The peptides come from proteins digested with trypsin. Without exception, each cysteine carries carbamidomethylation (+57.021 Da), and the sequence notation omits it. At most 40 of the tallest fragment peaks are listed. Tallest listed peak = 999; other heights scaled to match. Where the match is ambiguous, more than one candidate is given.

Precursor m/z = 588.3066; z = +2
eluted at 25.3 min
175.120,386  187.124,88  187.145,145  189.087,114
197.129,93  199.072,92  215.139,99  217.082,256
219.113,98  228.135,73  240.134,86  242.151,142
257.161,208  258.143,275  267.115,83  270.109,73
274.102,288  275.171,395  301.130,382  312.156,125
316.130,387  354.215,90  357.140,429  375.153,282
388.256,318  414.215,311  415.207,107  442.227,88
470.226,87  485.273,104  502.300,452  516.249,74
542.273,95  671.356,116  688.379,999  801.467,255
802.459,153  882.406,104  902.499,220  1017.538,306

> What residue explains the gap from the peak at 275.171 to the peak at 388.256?
Spacing 113.085 -> leucine or isoleucine (L/I), residue mass 113.084.

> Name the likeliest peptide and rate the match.
SADTIWNIQK [near certain, 99%]

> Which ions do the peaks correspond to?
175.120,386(unknown)  187.124,88(unknown)  187.145,145(TI-CO internal)  189.087,114(DT-CO internal)
197.129,93(TI-H2O internal)  199.072,92(DT-H2O internal)  215.139,99(TI internal)  217.082,256(DT internal)
219.113,98(unknown)  228.135,73(NI internal)  240.134,86(unknown)  242.151,142(IQ internal)
257.161,208(y2-H2O)  258.143,275(y2-NH3)  267.115,83(unknown)  270.109,73(unknown)
274.102,288(b3)  275.171,395(y2)  301.130,382(WN internal)  312.156,125(unknown)
316.130,387(unknown)  354.215,90(unknown)  357.140,429(b4-H2O)  375.153,282(b4)
388.256,318(y3)  414.215,311(IWN internal)  415.207,107(unknown)  442.227,88(unknown)
470.226,87(b5-H2O)  485.273,104(y4-NH3)  502.300,452(y4)  516.249,74(DTIW internal)
542.273,95(WNIQ internal)  671.356,116(y5-NH3)  688.379,999(y5)  801.467,255(y6)
802.459,153(unknown)  882.406,104(unknown)  902.499,220(unknown)  1017.538,306(y8)

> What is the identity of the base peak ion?
The signal at m/z 688.379 corresponds to y5, namely the last 5 residues (WNIQK), charge 1+.

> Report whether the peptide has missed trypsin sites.
Zero.

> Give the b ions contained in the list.
b3 and b4.

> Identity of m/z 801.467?
The signal at m/z 801.467 is annotated y6: the last 6 residues (IWNIQK), charge 1+.